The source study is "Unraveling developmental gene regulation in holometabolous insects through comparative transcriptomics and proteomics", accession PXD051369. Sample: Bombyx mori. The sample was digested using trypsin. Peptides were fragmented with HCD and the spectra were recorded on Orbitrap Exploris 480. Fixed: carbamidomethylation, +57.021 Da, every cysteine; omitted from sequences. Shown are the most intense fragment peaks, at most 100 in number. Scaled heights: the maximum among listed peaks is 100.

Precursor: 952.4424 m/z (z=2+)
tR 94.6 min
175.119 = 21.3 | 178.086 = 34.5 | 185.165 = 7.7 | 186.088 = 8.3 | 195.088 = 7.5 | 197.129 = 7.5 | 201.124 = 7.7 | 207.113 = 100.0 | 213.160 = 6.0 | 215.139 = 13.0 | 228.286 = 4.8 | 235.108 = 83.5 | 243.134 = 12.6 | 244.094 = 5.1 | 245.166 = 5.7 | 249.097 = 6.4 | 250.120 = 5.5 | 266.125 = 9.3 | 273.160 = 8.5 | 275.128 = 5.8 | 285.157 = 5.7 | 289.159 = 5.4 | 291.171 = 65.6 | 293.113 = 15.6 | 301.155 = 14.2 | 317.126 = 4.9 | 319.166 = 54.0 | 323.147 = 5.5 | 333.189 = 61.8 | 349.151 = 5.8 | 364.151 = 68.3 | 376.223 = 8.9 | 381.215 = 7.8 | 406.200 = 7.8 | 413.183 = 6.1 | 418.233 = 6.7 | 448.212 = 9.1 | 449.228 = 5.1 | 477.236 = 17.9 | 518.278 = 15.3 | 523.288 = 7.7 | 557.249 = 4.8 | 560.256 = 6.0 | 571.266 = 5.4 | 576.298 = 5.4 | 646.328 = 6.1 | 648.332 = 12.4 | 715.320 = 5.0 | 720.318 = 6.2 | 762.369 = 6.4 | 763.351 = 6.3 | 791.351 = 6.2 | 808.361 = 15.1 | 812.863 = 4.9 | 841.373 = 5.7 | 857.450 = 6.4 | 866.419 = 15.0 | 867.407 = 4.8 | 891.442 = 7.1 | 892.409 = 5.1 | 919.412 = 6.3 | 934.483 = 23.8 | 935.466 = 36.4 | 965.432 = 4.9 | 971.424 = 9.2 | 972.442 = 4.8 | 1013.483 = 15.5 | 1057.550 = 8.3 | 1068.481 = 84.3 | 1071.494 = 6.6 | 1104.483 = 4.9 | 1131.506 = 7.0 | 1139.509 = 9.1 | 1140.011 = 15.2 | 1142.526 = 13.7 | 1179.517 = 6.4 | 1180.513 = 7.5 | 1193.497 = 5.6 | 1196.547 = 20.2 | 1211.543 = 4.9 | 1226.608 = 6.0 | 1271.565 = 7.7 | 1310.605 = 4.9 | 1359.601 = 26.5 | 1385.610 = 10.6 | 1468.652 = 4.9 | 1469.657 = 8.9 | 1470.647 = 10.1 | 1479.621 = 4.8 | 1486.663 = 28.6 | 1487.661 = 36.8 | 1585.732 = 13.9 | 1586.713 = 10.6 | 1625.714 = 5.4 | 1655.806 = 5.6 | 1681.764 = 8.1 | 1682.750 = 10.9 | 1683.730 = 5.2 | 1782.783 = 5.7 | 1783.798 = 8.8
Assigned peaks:
- y3 +SFK, 381.215
- y4 +H, 518.278
- y5 +Q, 646.328
- y7 +GY, 866.419
- y8 +F, 1013.483
- y9 +E, 1142.526
- y10 +E, 1271.565
- y11 +N, 1385.610
- y12 +T, 1486.663
- y13 +V, 1585.732
- b2 +[Acetyl]-YL, 319.166
- b3 +V, 418.233
- b6 +TNE, 762.369
- y12-H2O, 1468.652
- b2-H2O, 301.155
- a1, 178.086
- a2, 291.171
- internal-GYQ, 349.151
- y12 13C, 1487.661
Match: [Acetyl]-YLVTNEEFGYQHSFK (0.75)
Measured neutral mass: 1902.870 Da